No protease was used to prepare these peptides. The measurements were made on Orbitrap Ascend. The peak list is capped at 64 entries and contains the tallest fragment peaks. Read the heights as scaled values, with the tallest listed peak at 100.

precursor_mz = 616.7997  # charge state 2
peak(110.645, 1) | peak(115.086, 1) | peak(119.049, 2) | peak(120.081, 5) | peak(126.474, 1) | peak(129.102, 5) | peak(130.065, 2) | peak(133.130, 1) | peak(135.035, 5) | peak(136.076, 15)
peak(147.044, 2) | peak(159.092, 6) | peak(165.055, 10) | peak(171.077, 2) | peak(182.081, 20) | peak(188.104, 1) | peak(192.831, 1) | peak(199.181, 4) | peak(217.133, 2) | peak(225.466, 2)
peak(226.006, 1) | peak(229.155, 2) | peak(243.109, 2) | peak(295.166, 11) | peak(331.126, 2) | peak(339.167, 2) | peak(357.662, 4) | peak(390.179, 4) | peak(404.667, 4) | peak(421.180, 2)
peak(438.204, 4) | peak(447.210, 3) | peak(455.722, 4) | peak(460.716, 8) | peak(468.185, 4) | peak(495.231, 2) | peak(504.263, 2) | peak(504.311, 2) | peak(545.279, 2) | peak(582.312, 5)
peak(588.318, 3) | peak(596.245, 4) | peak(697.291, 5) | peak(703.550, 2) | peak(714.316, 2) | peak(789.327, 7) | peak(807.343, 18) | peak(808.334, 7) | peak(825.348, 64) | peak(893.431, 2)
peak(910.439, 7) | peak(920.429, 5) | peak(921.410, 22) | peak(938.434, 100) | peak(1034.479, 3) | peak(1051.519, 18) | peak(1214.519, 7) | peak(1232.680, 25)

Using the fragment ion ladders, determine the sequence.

The precursor has m/z 616.7997 and charge 2+, which gives a neutral mass of 1231.585 Da.

In the b series, reading runs from the N-terminus and begins at a proton (1.007):
b(n) 331.126: +330.119 = an unread stretch
b(n) 468.185: +137.059 = H
b(n) 596.245: +128.060 = Q
b(n) 697.291: +101.046 = T
b(n) 825.348: +128.057 = Q
b(n) 938.434: +113.086 = L/I
b(n) 1051.519: +113.085 = L/I
From the last b ion up to MH+ less water: 163.06 = Y

These steps get as far as [330.119 Da]HQTQLLY, leaving the gaps open. Leu and Ile weigh the same, so both are written L.

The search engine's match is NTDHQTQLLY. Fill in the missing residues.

330.119: NTD, 330.118 by calculation
Whole peptide: calculated 1231.583 Da, measured 1231.585.

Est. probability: 99%
Ions assigned: 938.434 [b(8)] | 825.348 [b(7)] | 921.410 [b(8)-NH3] | 182.081 [y(1)] | 1051.519 [b(9)] | 807.343 [b(7)-H2O] | 136.076 [Y immonium] | 295.166 [y(2)] | 460.716 [b(8)-H2O^2] | 910.439 [a(8)] | 920.429 [b(8)-H2O] | 697.291 [b(6)] | 468.185 [b(4)] | 596.245 [b(5)] | 404.667 [b(7)-NH3^2] | 495.231 [HQTQ internal] | 331.126 [b(3)] | 188.104 [a(2)]